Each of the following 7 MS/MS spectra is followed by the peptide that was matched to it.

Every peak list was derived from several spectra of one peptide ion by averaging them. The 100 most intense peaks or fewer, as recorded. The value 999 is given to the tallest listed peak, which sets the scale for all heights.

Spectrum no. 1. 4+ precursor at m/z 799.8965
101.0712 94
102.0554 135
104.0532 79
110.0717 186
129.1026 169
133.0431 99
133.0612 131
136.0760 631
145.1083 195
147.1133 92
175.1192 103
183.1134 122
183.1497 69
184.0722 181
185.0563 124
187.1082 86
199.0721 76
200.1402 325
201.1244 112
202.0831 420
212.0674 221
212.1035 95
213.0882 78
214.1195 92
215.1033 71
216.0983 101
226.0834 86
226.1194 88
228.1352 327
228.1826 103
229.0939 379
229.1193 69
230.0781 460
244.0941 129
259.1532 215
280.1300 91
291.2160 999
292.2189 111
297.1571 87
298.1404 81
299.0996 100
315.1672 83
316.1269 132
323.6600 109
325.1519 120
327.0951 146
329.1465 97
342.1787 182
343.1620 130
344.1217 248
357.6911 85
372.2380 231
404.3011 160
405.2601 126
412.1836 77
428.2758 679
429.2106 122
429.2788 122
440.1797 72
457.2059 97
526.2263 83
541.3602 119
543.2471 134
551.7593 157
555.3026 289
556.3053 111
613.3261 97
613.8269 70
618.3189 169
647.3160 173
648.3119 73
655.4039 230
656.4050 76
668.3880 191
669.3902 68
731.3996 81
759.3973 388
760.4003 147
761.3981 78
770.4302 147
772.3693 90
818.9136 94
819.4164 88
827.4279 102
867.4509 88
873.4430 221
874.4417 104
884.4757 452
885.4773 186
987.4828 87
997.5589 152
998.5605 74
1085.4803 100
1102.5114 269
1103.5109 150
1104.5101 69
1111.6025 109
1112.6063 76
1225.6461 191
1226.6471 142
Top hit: (+144.10)-NINC(+57.02)INNDVDNINSNINNINDNIHK(+144.10)
Match confidence: high
Calculated mass: 3195.5571 Da; Order not fixed by the main ion series: N3-I5, V9-I12, N13-I16
Fragment annotation:
- imm H, 110.07
- imm C(cam), 133.04
- whole tag, 145.11
- b1, 259.15
- y1, 291.22
- y1 M+1, 292.22
- INS-H2O internal, 297.16
- INS internal, 315.17
- NSN internal, 316.13
- NDV internal, 329.15
- INN internal, 342.18
- DNI internal, 343.16
- NND internal, 344.12
- b2, 372.24
- y2, 428.28
- NINS internal, 429.21
- y2 M+1, 429.28
- INND internal, 457.21
- y3, 541.36
- y9^2, 613.33
- y9^2 M+1, 613.83
- y4, 655.40
- y4 M+1, 656.41
- a5, 731.40
- b5, 759.40
- b5 M+1, 760.40
- b5 M+2, 761.40
- y5, 770.43
- y13-NH3^2, 818.91
- y13-NH3^2 M+1, 819.42
- y13^2, 827.43
- y6-NH3, 867.45
- b6, 873.44
- b6 M+1, 874.44
- y6, 884.48
- y6 M+1, 885.48
- b7, 987.48
- y7, 997.56
- y7 M+1, 998.56
- b8-NH3, 1085.48
- b8, 1102.51
- b8 M+1, 1103.51
- b8 M+2, 1104.51
- y8, 1111.60
- y8 M+1, 1112.61
- y9, 1225.65
- y9 M+1, 1226.65

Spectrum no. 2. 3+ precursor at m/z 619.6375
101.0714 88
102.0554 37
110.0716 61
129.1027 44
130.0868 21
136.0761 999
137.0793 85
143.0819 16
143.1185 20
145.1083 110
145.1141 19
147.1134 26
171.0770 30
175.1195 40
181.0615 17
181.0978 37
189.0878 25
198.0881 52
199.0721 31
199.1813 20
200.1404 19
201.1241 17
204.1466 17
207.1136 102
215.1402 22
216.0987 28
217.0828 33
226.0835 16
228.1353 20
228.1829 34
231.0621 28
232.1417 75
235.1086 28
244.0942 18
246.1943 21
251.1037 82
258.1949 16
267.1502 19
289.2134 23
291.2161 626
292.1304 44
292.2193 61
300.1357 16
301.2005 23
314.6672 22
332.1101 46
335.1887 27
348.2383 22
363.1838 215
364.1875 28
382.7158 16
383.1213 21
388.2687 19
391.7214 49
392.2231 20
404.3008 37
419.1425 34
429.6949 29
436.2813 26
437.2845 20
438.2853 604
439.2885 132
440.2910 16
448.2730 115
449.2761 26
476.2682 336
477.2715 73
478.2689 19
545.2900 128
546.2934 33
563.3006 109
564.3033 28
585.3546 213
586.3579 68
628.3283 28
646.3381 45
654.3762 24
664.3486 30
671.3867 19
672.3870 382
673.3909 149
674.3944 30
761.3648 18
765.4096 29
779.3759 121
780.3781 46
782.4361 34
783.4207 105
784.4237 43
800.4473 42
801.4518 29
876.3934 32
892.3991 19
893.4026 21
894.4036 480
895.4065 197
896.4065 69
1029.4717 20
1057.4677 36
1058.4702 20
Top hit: (+144.10)-SMLSTDDYQSFFK(+144.10)
Match confidence: high
Calculated mass: 1855.8906 Da; Order not fixed by the main ion series: none
Fragment annotation:
- imm Q, 101.07
- imm Y, 136.08
- imm Y M+1, 137.08
- whole tag, 145.11
- ST-H2O internal, 171.08
- ST internal, 189.09
- QS-H2O internal, 198.09
- TD-H2O internal, 199.07
- LS internal, 201.12
- a1, 204.15
- SF-CO internal, 207.11
- QS internal, 216.10
- TD internal, 217.08
- DD internal, 231.06
- b1, 232.14
- SF internal, 235.11
- y1, 291.22
- YQ internal, 292.13
- y1 M+1, 292.22
- TDD internal, 332.11
- a2, 335.19
- b2, 363.18
- b2 M+1, 364.19
- y5-H2O^2, 391.72
- y5-H2O^2 M+1, 392.22
- STDD internal, 419.14
- y2, 438.29
- y2 M+1, 439.29
- y2 M+2, 440.29
- a3, 448.27
- a3 M+1, 449.28
- b3, 476.27
- b3 M+1, 477.27
- b3 M+2, 478.27
- b4-H2O, 545.29
- b4-H2O M+1, 546.29
- b4, 563.30
- b4 M+1, 564.30
- y3, 585.35
- y3 M+1, 586.36
- b5-H2O, 646.34
- y4-H2O, 654.38
- b5, 664.35
- y4, 672.39
- y4 M+1, 673.39
- y4 M+2, 674.39
- b6-H2O, 761.36
- b6, 779.38
- b6 M+1, 780.38
- y5-H2O, 782.44
- y5-NH3, 783.42
- y5-NH3 M+1, 784.42
- y5, 800.45
- y5 M+1, 801.45
- b7-H2O, 876.39
- b7, 894.40
- b7 M+1, 895.41
- b7 M+2, 896.41
- a8, 1029.47
- b8, 1057.47
- b8 M+1, 1058.47

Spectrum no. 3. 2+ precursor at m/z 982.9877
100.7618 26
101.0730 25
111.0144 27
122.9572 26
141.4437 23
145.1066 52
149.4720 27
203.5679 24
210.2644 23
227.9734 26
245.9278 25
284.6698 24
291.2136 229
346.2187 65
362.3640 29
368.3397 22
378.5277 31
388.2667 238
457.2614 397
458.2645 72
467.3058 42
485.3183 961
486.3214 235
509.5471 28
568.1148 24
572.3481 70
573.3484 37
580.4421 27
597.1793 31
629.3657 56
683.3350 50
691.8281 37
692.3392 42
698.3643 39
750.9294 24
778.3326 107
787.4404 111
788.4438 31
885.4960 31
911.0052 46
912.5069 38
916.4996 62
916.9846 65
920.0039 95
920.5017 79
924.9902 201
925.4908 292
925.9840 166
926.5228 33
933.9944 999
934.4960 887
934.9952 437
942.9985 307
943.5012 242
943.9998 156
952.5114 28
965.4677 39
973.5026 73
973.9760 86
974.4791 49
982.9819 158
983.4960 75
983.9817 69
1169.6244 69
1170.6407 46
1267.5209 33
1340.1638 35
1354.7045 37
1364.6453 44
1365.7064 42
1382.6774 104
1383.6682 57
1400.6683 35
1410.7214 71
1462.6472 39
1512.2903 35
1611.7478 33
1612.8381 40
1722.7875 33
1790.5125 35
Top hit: (+144.10)-SRS(+79.97)PGSPVGEGTGSPPK(+144.10)
Match confidence: fairly high
Competing matches: (+144.10)-SRSPGS(+79.97)PVGEGTGSPPK(+144.10), very low; (+144.10)-S(+79.97)RSPGSPVGEGTGSPPK(+144.10), very low
Calculated mass: 1963.9608 Da; Order not fixed by the main ion series: S1-S3, P4-S6, P7-V8, G9-E10, G11-T12
Fragment annotation, assuming the first:
- whole tag, 145.11
- y1, 291.21
- y2, 388.27
- b3-H3PO4, 457.26
- b3-H3PO4 M+1, 458.26
- y3-H2O, 467.31
- y3, 485.32
- y3 M+1, 486.32
- y4, 572.35
- y4 M+1, 573.35
- y5, 629.37
- b6-H3PO4, 698.36
- b6-H2O, 778.33
- y7, 787.44
- y7 M+1, 788.44
- precursor-H3PO4^2, 933.99
- precursor-H3PO4^2 M+1, 934.50
- precursor-H3PO4^2 M+2, 935.00
- y9, 973.50
- precursor-H2O^2, 973.98
- precursor-H2O^2 M+1, 974.48
- precursor^2, 982.98
- precursor^2 M+1, 983.50
- precursor^2 M+2, 983.98
- y11, 1169.62
- y11 M+1, 1170.64
- b14-H3PO4, 1382.68
- b14-H3PO4 M+1, 1383.67
- y14, 1410.72
- b14-H2O, 1462.65

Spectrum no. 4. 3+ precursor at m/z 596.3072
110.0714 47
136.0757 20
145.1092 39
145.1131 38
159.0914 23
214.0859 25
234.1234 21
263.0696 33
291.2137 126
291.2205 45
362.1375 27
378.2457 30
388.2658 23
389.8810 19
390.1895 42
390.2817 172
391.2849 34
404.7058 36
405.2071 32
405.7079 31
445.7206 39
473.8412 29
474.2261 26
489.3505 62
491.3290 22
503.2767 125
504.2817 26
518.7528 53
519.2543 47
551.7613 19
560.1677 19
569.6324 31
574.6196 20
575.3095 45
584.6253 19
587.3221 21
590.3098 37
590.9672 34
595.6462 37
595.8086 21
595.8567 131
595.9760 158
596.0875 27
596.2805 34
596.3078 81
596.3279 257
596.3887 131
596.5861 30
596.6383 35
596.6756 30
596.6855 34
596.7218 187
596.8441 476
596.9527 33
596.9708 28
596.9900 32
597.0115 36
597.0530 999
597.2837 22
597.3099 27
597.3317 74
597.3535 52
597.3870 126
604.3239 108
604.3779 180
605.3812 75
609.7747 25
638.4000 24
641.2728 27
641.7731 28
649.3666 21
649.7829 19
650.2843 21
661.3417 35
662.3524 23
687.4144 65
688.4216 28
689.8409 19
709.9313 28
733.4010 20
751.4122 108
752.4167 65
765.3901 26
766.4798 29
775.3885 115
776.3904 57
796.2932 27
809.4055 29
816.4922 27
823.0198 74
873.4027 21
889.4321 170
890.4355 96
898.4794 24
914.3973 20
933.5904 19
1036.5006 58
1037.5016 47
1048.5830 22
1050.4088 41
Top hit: (+144.10)-NMITGNNFM(+15.99)DVVK(+144.10)
Match confidence: high
Calculated mass: 1785.8997 Da; From protein: Merozoite surface protein 9 (MSP9, Q8I5D2); Residues: 299-311; Order not fixed by the main ion series: N1-M2
Fragment annotation:
- whole tag, 145.11
- M(+15.99)D internal, 263.07
- y1, 291.21
- M(+15.99)DV internal, 362.14
- b2, 390.19
- y2, 390.28
- y2 M+1, 391.28
- y3, 489.35
- b3, 503.28
- b3 M+1, 504.28
- precursor-H2O^3, 590.31
- precursor^3, 596.31
- b4, 604.32
- y4, 604.38
- y4 M+1, 605.38
- b5, 661.34
- b5 M+1, 662.35
- y5-CH4SO, 687.41
- y5-CH4SO M+1, 688.42
- y5-H2O, 733.40
- y5, 751.41
- y5 M+1, 752.42
- b6, 775.39
- b6 M+1, 776.39
- b7, 889.43
- b7 M+1, 890.44
- y6, 898.48
- b8, 1036.50
- b8 M+1, 1037.50

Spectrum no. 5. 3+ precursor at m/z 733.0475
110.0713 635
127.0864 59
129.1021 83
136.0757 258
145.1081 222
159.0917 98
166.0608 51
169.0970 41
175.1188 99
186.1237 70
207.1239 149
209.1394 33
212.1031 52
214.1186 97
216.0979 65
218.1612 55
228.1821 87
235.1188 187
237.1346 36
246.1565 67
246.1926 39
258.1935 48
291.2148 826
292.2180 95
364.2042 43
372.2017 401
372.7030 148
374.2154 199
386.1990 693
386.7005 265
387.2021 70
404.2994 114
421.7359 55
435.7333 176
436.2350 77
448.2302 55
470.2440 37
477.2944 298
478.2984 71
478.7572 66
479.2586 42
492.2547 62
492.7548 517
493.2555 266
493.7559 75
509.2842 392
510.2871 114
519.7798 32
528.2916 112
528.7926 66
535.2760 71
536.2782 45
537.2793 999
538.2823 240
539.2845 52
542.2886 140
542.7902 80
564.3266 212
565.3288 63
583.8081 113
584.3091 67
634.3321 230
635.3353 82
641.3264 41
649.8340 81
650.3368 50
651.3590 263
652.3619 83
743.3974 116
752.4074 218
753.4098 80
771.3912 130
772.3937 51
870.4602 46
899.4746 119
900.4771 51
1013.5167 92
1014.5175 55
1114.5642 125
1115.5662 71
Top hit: (+144.10)-TAGYPHVNVTNFTSSWK(+144.10)
Match confidence: high
Calculated mass: 2196.1207 Da; Order not fixed by the main ion series: A2-G3
Fragment annotation:
- imm H, 110.07
- imm Y, 136.08
- whole tag, 145.11
- imm W, 159.09
- VN-CO internal, 186.12
- PH-CO internal, 207.12
- HV-CO internal, 209.14
- VN internal, 214.12
- TN internal, 216.10
- a1, 218.16
- PH internal, 235.12
- HV internal, 237.13
- b1, 246.16
- y1, 291.21
- y1 M+1, 292.22
- b3, 374.22
- b6^2, 386.20
- b6^2 M+1, 386.70
- b6^2 M+2, 387.20
- b7^2, 435.73
- b7^2 M+1, 436.24
- PHVN internal, 448.23
- y2, 477.29
- y2 M+1, 478.30
- b8^2, 492.75
- b8^2 M+1, 493.26
- b8^2 M+2, 493.76
- a4, 509.28
- a4 M+1, 510.29
- b4, 537.28
- b4 M+1, 538.28
- b4 M+2, 539.28
- b9^2, 542.29
- b9^2 M+1, 542.79
- y3, 564.33
- y3 M+1, 565.33
- b10-H2O^2, 583.81
- b10-H2O^2 M+1, 584.31
- b5, 634.33
- b5 M+1, 635.34
- b11-NH3^2, 641.33
- b11^2, 649.83
- b11^2 M+1, 650.34
- y4, 651.36
- y4 M+1, 652.36
- a6, 743.40
- y5, 752.41
- y5 M+1, 753.41
- b6, 771.39
- b6 M+1, 772.39
- b7, 870.46
- y6, 899.47
- y6 M+1, 900.48
- y7, 1013.52
- y7 M+1, 1014.52
- y8, 1114.56
- y8 M+1, 1115.57

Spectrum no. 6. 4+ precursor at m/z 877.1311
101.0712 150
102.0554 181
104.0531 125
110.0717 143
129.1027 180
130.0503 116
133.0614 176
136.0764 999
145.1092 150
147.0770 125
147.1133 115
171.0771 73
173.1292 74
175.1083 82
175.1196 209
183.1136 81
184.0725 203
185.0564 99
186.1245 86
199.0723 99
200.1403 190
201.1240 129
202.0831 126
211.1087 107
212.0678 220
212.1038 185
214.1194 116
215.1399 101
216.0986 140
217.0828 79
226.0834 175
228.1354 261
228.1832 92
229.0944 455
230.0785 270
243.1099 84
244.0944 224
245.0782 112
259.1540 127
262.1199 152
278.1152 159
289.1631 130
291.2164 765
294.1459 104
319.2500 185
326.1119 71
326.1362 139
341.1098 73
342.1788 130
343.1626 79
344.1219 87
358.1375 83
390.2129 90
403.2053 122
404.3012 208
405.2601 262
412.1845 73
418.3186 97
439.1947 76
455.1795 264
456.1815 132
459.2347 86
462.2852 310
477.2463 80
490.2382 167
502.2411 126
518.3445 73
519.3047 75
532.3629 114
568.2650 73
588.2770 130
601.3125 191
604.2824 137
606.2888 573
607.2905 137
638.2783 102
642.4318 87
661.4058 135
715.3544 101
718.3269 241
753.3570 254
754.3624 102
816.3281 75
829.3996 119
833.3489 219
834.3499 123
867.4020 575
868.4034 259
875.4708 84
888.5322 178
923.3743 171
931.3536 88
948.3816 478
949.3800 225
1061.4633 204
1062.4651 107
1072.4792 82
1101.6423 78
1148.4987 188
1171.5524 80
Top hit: (+144.10)-SASSEFNYNMNDGLNNLNNNSIDDNNSNNR
Match confidence: high
Calculated mass: 3504.4954 Da; Order not fixed by the main ion series: S1-S3, Y8-N20
Fragment annotation:
- imm E, 102.06
- imm M, 104.05
- imm Y, 136.08
- whole tag, 145.11
- y1, 175.12
- y2, 289.16
- LNN internal, 342.18
- DNN internal, 344.12
- b3, 390.21
- y3, 403.21
- b4-H2O, 459.23
- b4, 477.25
- y4, 490.24
- b5-H2O, 588.28
- y5, 604.28
- b5, 606.29
- b5 M+1, 607.29
- y6, 718.33
- b6, 753.36
- b6 M+1, 754.36
- y7-NH3, 816.33
- y7, 833.35
- y7 M+1, 834.35
- b7, 867.40
- b7 M+1, 868.40
- y8-NH3, 931.35
- y8, 948.38
- y8 M+1, 949.38
- y9, 1061.46
- y9 M+1, 1062.47
- y10, 1148.50

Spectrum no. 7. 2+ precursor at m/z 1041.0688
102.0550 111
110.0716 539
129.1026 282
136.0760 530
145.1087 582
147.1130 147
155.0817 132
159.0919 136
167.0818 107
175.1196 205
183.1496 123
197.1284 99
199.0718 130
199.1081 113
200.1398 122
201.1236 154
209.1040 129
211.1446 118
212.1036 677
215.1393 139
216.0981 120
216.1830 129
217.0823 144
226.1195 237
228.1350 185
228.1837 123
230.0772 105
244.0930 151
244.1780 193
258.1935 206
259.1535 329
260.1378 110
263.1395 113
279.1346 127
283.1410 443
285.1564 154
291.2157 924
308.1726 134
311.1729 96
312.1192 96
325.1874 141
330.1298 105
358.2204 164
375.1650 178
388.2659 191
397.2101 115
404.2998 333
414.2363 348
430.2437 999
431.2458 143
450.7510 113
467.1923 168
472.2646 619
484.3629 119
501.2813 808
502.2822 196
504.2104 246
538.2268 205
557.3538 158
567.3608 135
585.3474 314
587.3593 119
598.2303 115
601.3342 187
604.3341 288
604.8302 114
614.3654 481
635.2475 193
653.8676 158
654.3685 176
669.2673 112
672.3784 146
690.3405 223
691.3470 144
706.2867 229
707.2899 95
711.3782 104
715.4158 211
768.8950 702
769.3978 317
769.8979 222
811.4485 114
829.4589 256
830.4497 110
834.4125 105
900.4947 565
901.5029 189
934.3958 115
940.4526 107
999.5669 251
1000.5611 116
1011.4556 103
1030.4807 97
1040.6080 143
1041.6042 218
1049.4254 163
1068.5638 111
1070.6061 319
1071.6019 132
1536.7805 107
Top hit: (+144.10)-NVNISLLDC(+57.02)LNNYIK(+144.10)
Match confidence: fairly high
Competing matches: (+144.10)-NVNISLDLC(+57.02)LNNYIK(+144.10), very low
Calculated mass: 2080.1230 Da; Order not fixed by the main ion series: L6-D8, C9-N12
Fragment annotation, assuming the first:
- imm Y, 136.08
- whole tag, 145.11
- b1, 259.15
- y1, 291.22
- b2, 358.22
- y2, 404.30
- b3, 472.26
- a4, 557.35
- y3, 567.36
- b4, 585.35
- b5-H2O, 654.37
- b5, 672.38
- y7, 1068.56

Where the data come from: Species of origin: Plasmodium falciparum. Spectra were acquired by HCD fragmentation.